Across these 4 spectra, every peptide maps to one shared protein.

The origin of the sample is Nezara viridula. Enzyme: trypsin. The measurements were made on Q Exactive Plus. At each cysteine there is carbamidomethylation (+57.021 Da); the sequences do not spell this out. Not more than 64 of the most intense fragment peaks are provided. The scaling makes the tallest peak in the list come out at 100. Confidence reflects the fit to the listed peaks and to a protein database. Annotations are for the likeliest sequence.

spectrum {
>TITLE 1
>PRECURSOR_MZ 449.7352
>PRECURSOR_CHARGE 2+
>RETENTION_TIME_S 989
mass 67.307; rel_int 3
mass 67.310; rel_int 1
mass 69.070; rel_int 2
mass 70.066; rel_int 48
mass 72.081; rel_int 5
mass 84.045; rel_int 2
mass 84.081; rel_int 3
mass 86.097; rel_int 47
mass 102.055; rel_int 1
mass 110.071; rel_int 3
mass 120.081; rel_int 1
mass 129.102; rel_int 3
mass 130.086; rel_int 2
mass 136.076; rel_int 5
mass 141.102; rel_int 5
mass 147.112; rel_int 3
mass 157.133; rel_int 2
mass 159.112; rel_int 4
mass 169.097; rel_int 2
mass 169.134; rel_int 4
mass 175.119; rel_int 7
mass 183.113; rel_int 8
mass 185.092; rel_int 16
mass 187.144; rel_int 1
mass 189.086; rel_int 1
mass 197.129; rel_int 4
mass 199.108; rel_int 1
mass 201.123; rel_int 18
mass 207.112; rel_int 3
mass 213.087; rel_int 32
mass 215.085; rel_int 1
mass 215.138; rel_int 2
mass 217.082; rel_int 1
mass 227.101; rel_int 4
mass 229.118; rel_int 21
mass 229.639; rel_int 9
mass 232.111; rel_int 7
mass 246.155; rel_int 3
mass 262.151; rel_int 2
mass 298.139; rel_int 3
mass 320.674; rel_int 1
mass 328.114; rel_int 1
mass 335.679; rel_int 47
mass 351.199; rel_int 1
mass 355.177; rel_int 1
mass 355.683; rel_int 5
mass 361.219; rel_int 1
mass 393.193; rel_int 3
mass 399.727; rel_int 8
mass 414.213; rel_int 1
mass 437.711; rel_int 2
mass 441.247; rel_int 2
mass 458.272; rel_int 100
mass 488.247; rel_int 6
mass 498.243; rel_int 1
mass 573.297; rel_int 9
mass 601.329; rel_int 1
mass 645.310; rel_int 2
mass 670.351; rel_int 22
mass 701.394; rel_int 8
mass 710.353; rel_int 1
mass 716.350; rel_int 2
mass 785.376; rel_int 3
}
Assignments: y1 +R = 175.119 | y3 +SV = 361.219 | y4 +P = 458.272 | y4^2 = 229.639 | y5 +D = 573.297 | y6 +P = 670.351 | y6^2 = 335.679 | y7 +D = 785.376 | y7^2 = 393.193 | b2 +ID = 229.118 | y4-17 = 441.247 | a2 = 201.123 | internal PS = 185.092 | internal DP = 213.087 | internal DPD = 328.114 | P immonium = 70.066 | V immonium = 72.081 | L/I immonium = 86.097
Peptide candidates: {"IDPDPSVR": 0.99}

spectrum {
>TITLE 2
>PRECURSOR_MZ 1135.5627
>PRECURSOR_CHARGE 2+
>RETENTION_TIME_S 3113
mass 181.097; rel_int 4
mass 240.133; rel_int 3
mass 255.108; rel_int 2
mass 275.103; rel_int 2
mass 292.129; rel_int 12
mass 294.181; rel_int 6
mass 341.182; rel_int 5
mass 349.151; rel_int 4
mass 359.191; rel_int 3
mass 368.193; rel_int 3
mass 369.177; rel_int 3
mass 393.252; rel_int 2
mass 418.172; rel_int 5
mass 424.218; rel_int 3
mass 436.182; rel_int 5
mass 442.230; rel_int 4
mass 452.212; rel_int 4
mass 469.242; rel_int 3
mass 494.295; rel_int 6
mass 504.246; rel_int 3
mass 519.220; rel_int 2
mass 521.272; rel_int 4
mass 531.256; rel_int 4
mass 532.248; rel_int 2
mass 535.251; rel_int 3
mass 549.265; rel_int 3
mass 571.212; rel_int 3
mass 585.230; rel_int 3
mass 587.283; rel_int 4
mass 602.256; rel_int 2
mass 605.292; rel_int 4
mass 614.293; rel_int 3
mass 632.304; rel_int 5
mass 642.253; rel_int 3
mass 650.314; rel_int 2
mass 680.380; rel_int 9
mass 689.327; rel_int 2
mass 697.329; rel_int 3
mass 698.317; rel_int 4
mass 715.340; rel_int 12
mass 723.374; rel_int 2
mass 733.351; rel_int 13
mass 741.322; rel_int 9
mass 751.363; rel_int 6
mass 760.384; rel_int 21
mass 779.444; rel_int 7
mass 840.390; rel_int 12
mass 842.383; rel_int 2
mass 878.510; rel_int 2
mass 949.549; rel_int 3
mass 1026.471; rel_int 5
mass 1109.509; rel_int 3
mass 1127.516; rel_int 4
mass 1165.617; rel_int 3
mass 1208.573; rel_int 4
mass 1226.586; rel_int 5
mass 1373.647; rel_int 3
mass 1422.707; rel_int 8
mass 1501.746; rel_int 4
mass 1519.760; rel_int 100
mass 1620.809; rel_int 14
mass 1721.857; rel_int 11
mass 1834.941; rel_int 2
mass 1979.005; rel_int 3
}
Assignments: y2 +FK = 294.181 | y3 +V = 393.252 | y4 +T = 494.295 | y5 +W = 680.380 | y6 +V = 779.444 | y7 +V = 878.510 | y8 +A = 949.549 | y10 +SE = 1165.617 | y12 +PC = 1422.707 | y13 +P = 1519.760 | y13^2 = 760.384 | y14 +T = 1620.809 | y15 +T = 1721.857 | y16 +L = 1834.941 | y18 +GS = 1979.005 | b2 +YQ = 292.129 | b3 +G = 349.151 | b4 +S = 436.182 | b5 +L = 549.265 | b6 +T = 650.314 | b7 +T = 751.363 | y13-18 = 1501.746 | b2-17 = 275.103 | b4-18 = 418.172 | b5-18 = 531.256 | b6-18 = 632.304 | b7-18 = 733.351 | a5 = 521.272 | internal GSLT = 359.191 | internal PPCSEA = 642.253
Peptide candidates: {"YQGSLTTPPCSEAVVWTVFK": 0.99}

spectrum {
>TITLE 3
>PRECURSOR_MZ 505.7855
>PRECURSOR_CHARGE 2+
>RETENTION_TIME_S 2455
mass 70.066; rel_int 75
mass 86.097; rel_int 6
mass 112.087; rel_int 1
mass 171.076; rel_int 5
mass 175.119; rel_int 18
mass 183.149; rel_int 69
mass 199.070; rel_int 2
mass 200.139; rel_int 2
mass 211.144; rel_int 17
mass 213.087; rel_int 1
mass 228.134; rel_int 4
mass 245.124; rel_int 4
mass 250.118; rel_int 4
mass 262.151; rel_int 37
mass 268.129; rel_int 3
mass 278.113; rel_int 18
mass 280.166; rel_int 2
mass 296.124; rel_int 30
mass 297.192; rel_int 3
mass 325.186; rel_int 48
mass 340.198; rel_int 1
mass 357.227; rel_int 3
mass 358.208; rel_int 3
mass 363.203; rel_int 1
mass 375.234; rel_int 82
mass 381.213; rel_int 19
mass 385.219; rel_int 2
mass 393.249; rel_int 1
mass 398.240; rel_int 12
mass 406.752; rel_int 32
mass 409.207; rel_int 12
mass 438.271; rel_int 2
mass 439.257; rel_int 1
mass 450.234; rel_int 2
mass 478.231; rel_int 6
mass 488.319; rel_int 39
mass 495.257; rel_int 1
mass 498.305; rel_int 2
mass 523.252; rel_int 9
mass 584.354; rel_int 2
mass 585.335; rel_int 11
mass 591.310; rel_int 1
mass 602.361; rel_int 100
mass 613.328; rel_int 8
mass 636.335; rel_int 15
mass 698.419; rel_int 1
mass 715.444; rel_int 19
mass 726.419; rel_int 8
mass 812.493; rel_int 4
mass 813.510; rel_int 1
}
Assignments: y1 +R = 175.119 | y2 +S = 262.151 | y3 +L = 375.234 | y4 +I = 488.319 | y5 +N = 602.361 | y6 +I = 715.444 | y7 +P = 812.493 | y7^2 = 406.752 | b2 +[Gln->pyro-Glu]-QS = 199.070 | b3 +P = 296.124 | b4 +I = 409.207 | b5 +N = 523.252 | b6 +I = 636.335 | y2-17 = 245.124 | y3-18 = 357.227 | y3-17 = 358.208 | y5-18 = 584.354 | y5-17 = 585.335 | y6-17 = 698.419 | y7-17^2 = 398.240 | b3-18 = 278.113 | a2 = 171.076 | a3 = 268.129 | a4 = 381.213 | a5 = 495.257 | internal PI-28 = 183.149 | internal IN-28 = 200.139 | internal PI = 211.144 | internal IN = 228.134 | internal PIN = 325.186 | internal PINI = 438.271 | P immonium = 70.066 | L/I immonium = 86.097 | R-17 immonium = 112.087
Peptide candidates: {"[Gln->pyro-Glu]-QSPINILSR": 0.99}

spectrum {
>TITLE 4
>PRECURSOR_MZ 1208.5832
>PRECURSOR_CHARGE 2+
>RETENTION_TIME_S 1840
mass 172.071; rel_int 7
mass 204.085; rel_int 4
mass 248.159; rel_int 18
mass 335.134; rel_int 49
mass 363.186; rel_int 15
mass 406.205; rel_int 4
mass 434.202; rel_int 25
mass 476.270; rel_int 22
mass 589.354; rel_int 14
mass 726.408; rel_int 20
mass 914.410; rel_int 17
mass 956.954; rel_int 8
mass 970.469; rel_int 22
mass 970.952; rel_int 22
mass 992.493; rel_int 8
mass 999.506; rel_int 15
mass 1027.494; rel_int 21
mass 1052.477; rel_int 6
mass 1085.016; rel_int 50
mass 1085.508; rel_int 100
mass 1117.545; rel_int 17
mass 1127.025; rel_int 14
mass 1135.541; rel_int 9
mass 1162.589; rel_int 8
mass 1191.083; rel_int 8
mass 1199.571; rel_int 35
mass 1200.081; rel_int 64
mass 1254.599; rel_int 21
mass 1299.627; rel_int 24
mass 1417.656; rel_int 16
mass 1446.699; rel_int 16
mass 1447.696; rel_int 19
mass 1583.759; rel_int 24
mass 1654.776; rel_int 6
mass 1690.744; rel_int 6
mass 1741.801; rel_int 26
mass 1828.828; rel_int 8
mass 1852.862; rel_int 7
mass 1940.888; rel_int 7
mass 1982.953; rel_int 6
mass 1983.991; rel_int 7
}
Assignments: y2 +TK = 248.159 | y3 +D = 363.186 | y4 +I = 476.270 | y5 +L = 589.354 | y6 +H = 726.408 | y9 +GSE = 999.506 | y11 +HY = 1299.627 | y12 +F = 1446.699 | y13 +H = 1583.759 | y14 +A = 1654.776 | y17 +LQS = 1982.953 | b2 +GN = 172.071 | b3 +Y = 335.134 | b4 +V = 434.202 | b9 = 970.469 | b10 +F = 1117.545 | b11 +H = 1254.599 | b12 +Y = 1417.656 | b15 +GSE = 1690.744 | b16^2 +H = 914.410 | b17 +L = 1940.888 | b17^2 = 970.952 | b18^2 +I = 1027.494 | b19^2 +D = 1085.016 | b20^2 +T = 1135.541 | y16-17 = 1852.862 | b20-17^2 = 1127.025 | a4 = 406.205 | parent-18^2 = 1199.571 | parent-17^2 = 1200.081 | b19^2 iso1 = 1085.508 | y12 iso1 = 1447.696
Peptide candidates: {"GNYVLQSAHFHYGSEHLIDTK": 0.99}

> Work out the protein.
Carbonic anhydrase (NEZAVI_LOCUS622, A0A9P0E6A7).

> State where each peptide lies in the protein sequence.
QSPINILSR (41-49), IDPDPSVR (84-91), GNYVLQSAHFHYGSEHLIDTK (101-121), YQGSLTTPPCSEAVVWTVFK (195-214).

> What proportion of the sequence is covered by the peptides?
Residues covered: 58; residues in the protein: 274; coverage: 21%.